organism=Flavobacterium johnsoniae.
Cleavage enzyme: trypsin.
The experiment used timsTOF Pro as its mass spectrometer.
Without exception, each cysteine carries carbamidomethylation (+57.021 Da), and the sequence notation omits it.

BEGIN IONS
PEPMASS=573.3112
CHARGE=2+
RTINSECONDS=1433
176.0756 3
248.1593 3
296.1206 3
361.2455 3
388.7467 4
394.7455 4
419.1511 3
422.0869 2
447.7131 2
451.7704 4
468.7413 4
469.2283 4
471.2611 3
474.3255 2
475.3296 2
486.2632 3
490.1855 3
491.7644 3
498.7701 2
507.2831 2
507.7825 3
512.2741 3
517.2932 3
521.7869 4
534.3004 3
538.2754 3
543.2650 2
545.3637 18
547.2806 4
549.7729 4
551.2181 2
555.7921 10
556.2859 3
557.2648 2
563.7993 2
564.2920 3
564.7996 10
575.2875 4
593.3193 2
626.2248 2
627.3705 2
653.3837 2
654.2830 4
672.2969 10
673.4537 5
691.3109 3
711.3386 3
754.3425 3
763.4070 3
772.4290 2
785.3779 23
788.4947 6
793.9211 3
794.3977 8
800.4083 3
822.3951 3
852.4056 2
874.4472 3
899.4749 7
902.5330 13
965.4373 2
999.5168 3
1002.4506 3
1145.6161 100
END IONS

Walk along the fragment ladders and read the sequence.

Since the precursor at m/z 573.3112 has charge 2+, its neutral mass is 1144.608 Da.

In the y series, reading runs from the C-terminus and begins at water plus a proton (19.018):
y2 248.1593: +229.1415 = a gap consistent with K + T
y3 361.2455: +113.0862 = L/I
y4 474.3255: +113.0800 = L/I
y5 545.3637: +71.0382 = A
y6 673.4537: +128.0900 = K
y7 788.4947: +115.0410 = D
y8 902.5330: +114.0383 = N
What remains between the final y ion and the whole peptide (MH+)? 243.08 = a gap consistent with D + Q, or E + N, or G + W

For the b series, read from the N-terminus and start from a proton (1.007):
b? 672.2969: +671.2896 = a stretch of undetermined residues
b? 785.3779: +113.0810 = L/I
b? 999.5168: +214.1389 = a gap consistent with L/I + T
What is left from the last b ion to MH+ less water: 128.09 = K

b 999.5168 plus y 248.1593 differs from the neutral mass plus two protons by 101.05 = T

Together the steps give <243.08>NDKALLTK, with each open stretch written as its mass. L = Leu or Ile.

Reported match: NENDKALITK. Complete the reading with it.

243.08 = NE (calculated 243.086)
Its calculated mass is 1144.609 Da, and the precursor gives 1144.608.

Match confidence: 0.99
Assignments:
248.16	y2
361.25	y3
474.33	y4
545.36	y5
673.45	y6
788.49	y7
394.75	y7^2
902.53	y8
451.77	y8^2
672.30	b6
785.38	b7
999.52	b9
507.28	y9-H2O^2
507.78	y9-NH3^2
654.28	b6-H2O
564.80	precursor-NH3^2
1145.62	precursor